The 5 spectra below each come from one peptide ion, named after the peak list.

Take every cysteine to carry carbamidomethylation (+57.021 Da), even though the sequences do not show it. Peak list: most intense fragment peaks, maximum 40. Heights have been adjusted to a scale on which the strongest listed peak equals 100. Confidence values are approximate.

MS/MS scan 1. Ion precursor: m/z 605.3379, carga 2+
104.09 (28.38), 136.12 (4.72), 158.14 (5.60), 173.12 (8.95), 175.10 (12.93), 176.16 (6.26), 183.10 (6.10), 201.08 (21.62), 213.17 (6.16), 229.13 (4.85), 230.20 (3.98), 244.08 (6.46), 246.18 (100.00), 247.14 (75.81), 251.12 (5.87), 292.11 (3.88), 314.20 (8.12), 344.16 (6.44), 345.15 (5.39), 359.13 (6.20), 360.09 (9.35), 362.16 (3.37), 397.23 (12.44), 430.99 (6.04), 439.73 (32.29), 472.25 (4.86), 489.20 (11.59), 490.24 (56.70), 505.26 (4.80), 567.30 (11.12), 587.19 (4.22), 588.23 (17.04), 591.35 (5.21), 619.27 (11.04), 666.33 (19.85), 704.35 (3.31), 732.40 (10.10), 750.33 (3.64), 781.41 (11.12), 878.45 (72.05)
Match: ISMPDVGLHLK
Confidence in the match: 0.99
Molecular formula: C54H92N14O15S
Backbone bonds with an ion: 6 of 10
Labelled peaks:
104.09 (28.38) [immonium M], 136.12 (4.72) [unknown], 158.14 (5.60) [unknown], 173.12 (8.95) [a_2], 175.10 (12.93) [unknown], 176.16 (6.26) [unknown], 183.10 (6.10) [b_2-H2O], 201.08 (21.62) [b_2], 213.17 (6.16) [unknown], 229.13 (4.85) [unknown], 230.20 (3.98) [unknown], 244.08 (6.46) [unknown], 246.18 (100.00) [unknown], 247.14 (75.81) [unknown], 251.12 (5.87) [unknown], 292.11 (3.88) [unknown], 314.20 (8.12) [b_3-H2O], 344.16 (6.44) [unknown], 345.15 (5.39) [unknown], 359.13 (6.20) [unknown], 360.09 (9.35) [unknown], 362.16 (3.37) [unknown], 397.23 (12.44) [y_3], 430.99 (6.04) [unknown], 439.73 (32.29) [y_8++], 472.25 (4.86) [unknown], 489.20 (11.59) [unknown], 490.24 (56.70) [unknown], 505.26 (4.80) [y_9++], 567.30 (11.12) [y_5], 587.19 (4.22) [unknown], 588.23 (17.04) [unknown], 591.35 (5.21) [unknown], 619.27 (11.04) [unknown], 666.33 (19.85) [y_6], 704.35 (3.31) [unknown], 732.40 (10.10) [unknown], 750.33 (3.64) [unknown], 781.41 (11.12) [y_7], 878.45 (72.05) [y_8]

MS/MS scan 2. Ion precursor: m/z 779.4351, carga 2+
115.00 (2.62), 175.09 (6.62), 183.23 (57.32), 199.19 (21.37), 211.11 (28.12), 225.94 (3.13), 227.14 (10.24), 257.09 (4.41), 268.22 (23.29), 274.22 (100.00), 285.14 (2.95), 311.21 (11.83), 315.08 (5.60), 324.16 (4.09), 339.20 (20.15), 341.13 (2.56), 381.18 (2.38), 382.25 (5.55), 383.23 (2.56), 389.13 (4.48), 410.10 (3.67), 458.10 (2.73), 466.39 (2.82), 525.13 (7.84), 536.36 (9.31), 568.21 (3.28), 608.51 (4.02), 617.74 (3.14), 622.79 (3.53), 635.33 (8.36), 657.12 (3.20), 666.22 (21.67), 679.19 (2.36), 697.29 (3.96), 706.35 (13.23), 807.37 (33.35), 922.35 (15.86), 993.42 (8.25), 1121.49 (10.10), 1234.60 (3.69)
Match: LLPLGAADTAVFDVR
Confidence in the match: 0.99
Molecular formula: C71H116N18O21
Backbone bonds with an ion: 12 of 14
Labelled peaks:
115.00 (2.62) [unknown], 175.09 (6.62) [y_1], 183.23 (57.32) [unknown], 199.19 (21.37) [a_2], 211.11 (28.12) [unknown], 225.94 (3.13) [unknown], 227.14 (10.24) [b_2], 257.09 (4.41) [y_2-NH3], 268.22 (23.29) [unknown], 274.22 (100.00) [y_2], 285.14 (2.95) [unknown], 311.21 (11.83) [unknown], 315.08 (5.60) [unknown], 324.16 (4.09) [b_3], 339.20 (20.15) [unknown], 341.13 (2.56) [unknown], 381.18 (2.38) [unknown], 382.25 (5.55) [unknown], 383.23 (2.56) [unknown], 389.13 (4.48) [y_3], 410.10 (3.67) [unknown], 458.10 (2.73) [unknown], 466.39 (2.82) [a_5], 525.13 (7.84) [unknown], 536.36 (9.31) [y_4], 568.21 (3.28) [unknown], 608.51 (4.02) [unknown], 617.74 (3.14) [y_12++], 622.79 (3.53) [unknown], 635.33 (8.36) [y_5], 657.12 (3.20) [unknown], 666.22 (21.67) [y_13++], 679.19 (2.36) [unknown], 697.29 (3.96) [unknown], 706.35 (13.23) [y_6], 807.37 (33.35) [y_7], 922.35 (15.86) [y_8], 993.42 (8.25) [y_9], 1121.49 (10.10) [y_11], 1234.60 (3.69) [y_12]

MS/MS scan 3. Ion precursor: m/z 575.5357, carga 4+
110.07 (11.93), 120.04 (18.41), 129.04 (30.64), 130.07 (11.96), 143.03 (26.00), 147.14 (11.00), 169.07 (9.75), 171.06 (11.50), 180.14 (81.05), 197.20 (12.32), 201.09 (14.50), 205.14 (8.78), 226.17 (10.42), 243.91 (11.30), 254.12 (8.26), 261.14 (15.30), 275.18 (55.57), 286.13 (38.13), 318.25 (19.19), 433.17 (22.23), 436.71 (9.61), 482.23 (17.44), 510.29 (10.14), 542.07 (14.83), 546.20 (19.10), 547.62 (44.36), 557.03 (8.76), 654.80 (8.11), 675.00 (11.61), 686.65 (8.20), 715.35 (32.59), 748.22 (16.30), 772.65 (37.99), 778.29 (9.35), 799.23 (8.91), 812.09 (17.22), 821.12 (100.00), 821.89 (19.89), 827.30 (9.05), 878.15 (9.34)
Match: IM[Oxidation]GLDLPDGGHLTHGFMTDKK
Confidence in the match: 0.99
Molecular formula: C100H159N27O31S2
Backbone bonds with an ion: 10 of 20
Labelled peaks:
110.07 (11.93) [immonium H], 120.04 (18.41) [immonium F], 129.04 (30.64) [y_1-H2O], 130.07 (11.96) [unknown], 143.03 (26.00) [unknown], 147.14 (11.00) [y_1], 169.07 (9.75) [unknown], 171.06 (11.50) [unknown], 180.14 (81.05) [unknown], 197.20 (12.32) [unknown], 201.09 (14.50) [unknown], 205.14 (8.78) [unknown], 226.17 (10.42) [unknown], 243.91 (11.30) [unknown], 254.12 (8.26) [unknown], 261.14 (15.30) [b_2], 275.18 (55.57) [y_2], 286.13 (38.13) [unknown], 318.25 (19.19) [b_3], 433.17 (22.23) [unknown], 436.71 (9.61) [unknown], 482.23 (17.44) [y_8++], 510.29 (10.14) [unknown], 542.07 (14.83) [unknown], 546.20 (19.10) [b_5], 547.62 (44.36) [y_15+++], 557.03 (8.76) [unknown], 654.80 (8.11) [unknown], 675.00 (11.61) [unknown], 686.65 (8.20) [y_12++], 715.35 (32.59) [y_13++], 748.22 (16.30) [unknown], 772.65 (37.99) [y_14++], 778.29 (9.35) [unknown], 799.23 (8.91) [unknown], 812.09 (17.22) [unknown], 821.12 (100.00) [y_15++], 821.89 (19.89) [unknown], 827.30 (9.05) [unknown], 878.15 (9.34) [unknown]

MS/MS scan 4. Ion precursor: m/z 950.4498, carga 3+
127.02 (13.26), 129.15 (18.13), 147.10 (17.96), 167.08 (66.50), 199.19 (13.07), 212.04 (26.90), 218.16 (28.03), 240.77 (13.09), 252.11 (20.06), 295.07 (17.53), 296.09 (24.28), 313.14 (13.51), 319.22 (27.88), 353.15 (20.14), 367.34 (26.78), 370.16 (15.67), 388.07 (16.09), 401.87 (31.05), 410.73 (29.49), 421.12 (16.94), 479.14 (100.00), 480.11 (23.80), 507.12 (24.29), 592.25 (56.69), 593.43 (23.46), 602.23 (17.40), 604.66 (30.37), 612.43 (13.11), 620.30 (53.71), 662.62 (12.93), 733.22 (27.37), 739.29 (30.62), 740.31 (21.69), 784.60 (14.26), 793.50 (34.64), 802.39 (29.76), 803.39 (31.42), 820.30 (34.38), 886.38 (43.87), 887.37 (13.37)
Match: HTGPGILSMANAGPNTNDSQFFICTAK
Confidence in the match: 0.90
Molecular formula: C122H189N35O40S2
Backbone bonds with an ion: 9 of 26
Labelled peaks:
127.02 (13.26) [unknown], 129.15 (18.13) [y_1-H2O], 147.10 (17.96) [y_1], 167.08 (66.50) [unknown], 199.19 (13.07) [unknown], 212.04 (26.90) [unknown], 218.16 (28.03) [y_2], 240.77 (13.09) [unknown], 252.11 (20.06) [unknown], 295.07 (17.53) [unknown], 296.09 (24.28) [b_3], 313.14 (13.51) [unknown], 319.22 (27.88) [y_3], 353.15 (20.14) [unknown], 367.34 (26.78) [unknown], 370.16 (15.67) [y_6++], 388.07 (16.09) [unknown], 401.87 (31.05) [unknown], 410.73 (29.49) [unknown], 421.12 (16.94) [unknown], 479.14 (100.00) [y_4], 480.11 (23.80) [y_4 13C], 507.12 (24.29) [unknown], 592.25 (56.69) [y_5], 593.43 (23.46) [y_5 13C], 602.23 (17.40) [unknown], 604.66 (30.37) [b_13++], 612.43 (13.11) [unknown], 620.30 (53.71) [unknown], 662.62 (12.93) [unknown], 733.22 (27.37) [unknown], 739.29 (30.62) [y_6], 740.31 (21.69) [unknown], 784.60 (14.26) [unknown], 793.50 (34.64) [unknown], 802.39 (29.76) [unknown], 803.39 (31.42) [unknown], 820.30 (34.38) [unknown], 886.38 (43.87) [y_7], 887.37 (13.37) [y_7 13C]

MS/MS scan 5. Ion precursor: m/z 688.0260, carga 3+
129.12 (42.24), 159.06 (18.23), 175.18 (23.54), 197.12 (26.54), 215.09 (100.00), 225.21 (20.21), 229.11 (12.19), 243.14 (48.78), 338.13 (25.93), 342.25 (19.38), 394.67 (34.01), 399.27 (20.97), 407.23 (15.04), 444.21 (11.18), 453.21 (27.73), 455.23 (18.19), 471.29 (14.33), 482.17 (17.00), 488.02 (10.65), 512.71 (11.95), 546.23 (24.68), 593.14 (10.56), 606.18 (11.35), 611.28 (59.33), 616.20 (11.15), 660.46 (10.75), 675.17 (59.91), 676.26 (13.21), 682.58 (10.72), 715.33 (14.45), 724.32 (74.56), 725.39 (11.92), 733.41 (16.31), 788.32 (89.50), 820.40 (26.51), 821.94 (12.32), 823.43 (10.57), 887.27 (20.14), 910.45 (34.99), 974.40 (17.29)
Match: ELLDYKGVGISVLEM[Oxidation]SHR
Confidence in the match: 0.99
Molecular formula: C90H148N24O29S
Backbone bonds with an ion: 10 of 17
Labelled peaks:
129.12 (42.24) [unknown], 159.06 (18.23) [unknown], 175.18 (23.54) [y_1], 197.12 (26.54) [unknown], 215.09 (100.00) [a_2], 225.21 (20.21) [b_2-H2O], 229.11 (12.19) [unknown], 243.14 (48.78) [b_2], 338.13 (25.93) [b_3-H2O or y_5++], 342.25 (19.38) [unknown], 394.67 (34.01) [y_6++], 399.27 (20.97) [y_3], 407.23 (15.04) [unknown], 444.21 (11.18) [y_7++], 453.21 (27.73) [b_4-H2O], 455.23 (18.19) [unknown], 471.29 (14.33) [b_4], 482.17 (17.00) [unknown], 488.02 (10.65) [y_8++ or b_9++], 512.71 (11.95) [unknown], 546.23 (24.68) [y_4], 593.14 (10.56) [unknown], 606.18 (11.35) [unknown], 611.28 (59.33) [unknown], 616.20 (11.15) [b_5-H2O], 660.46 (10.75) [unknown], 675.17 (59.91) [y_5], 676.26 (13.21) [y_5 13C], 682.58 (10.72) [unknown], 715.33 (14.45) [y_13++], 724.32 (74.56) [unknown], 725.39 (11.92) [unknown], 733.41 (16.31) [unknown], 788.32 (89.50) [y_6], 820.40 (26.51) [unknown], 821.94 (12.32) [unknown], 823.43 (10.57) [b_15-H2O++], 887.27 (20.14) [y_7], 910.45 (34.99) [y_16++], 974.40 (17.29) [y_8]

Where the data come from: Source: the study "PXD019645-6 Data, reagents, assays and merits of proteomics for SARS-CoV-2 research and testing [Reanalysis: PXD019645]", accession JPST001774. Digestion was done with trypsin. Tandem mass spectra were obtained on Orbitrap Fusion Lumos. Fragments were measured at unit resolution, so match them within 0.5 m/z.